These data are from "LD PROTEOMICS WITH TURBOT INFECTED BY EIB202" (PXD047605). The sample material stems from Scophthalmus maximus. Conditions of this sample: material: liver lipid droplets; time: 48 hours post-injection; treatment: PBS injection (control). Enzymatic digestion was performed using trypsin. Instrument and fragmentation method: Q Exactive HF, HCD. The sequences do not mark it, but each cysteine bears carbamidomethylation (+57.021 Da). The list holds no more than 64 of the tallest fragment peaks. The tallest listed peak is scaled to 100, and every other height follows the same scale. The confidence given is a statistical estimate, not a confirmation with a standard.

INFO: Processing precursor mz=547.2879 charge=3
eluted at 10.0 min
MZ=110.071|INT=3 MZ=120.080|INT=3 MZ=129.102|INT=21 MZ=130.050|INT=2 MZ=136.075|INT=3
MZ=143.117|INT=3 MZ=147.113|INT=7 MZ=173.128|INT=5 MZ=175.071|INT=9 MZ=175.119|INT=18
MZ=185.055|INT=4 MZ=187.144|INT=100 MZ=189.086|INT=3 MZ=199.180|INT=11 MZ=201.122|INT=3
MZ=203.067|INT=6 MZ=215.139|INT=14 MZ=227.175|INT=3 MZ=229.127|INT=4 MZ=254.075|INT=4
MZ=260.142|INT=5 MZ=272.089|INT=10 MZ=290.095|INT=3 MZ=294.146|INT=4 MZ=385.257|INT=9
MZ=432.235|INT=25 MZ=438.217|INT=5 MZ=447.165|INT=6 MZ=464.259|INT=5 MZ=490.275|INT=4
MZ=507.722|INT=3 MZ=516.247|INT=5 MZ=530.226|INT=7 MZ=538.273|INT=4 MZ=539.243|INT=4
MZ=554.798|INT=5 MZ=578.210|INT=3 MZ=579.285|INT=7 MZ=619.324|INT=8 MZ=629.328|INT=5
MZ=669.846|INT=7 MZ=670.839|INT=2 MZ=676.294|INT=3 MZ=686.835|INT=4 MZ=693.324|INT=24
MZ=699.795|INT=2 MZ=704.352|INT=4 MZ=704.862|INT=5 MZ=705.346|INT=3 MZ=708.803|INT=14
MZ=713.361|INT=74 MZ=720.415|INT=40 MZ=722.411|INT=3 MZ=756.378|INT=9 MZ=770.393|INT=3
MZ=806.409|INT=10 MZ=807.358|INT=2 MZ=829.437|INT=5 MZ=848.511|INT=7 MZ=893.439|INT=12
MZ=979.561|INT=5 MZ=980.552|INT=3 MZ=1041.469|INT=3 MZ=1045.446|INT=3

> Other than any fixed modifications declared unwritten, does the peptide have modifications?
No, there is none to report.

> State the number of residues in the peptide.
The peptide has 14 residues.

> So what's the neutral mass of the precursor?
1638.842 Da, i.e. (m/z − 1.00728) × 3.

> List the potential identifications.
TISTEEMKPTHPIR
Confidence in the match: firm

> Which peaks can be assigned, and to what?
175.119  y1
385.257  y3
720.415  y6
848.511  y7
979.561  y8
490.275  y8++
554.798  y9++
619.324  y10++
669.846  y11++
713.361  y12++
215.139  b2
704.352  y12-H2O++
187.144  a2
173.128  int(IS-CO)
189.086  int(ST)
201.122  int(IS)
260.142  int(MK)
464.259  int(KPTH)
110.071  imm(H)

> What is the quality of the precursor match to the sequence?
Theory gives m/z 547.2873; the error is then +1.2 ppm.

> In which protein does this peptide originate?
Tyrosine 3-monooxygenase/tryptophan 5-monooxygenase activation protein zeta (LOC118299036, A0A2U9AZT9), residues 156 to 169.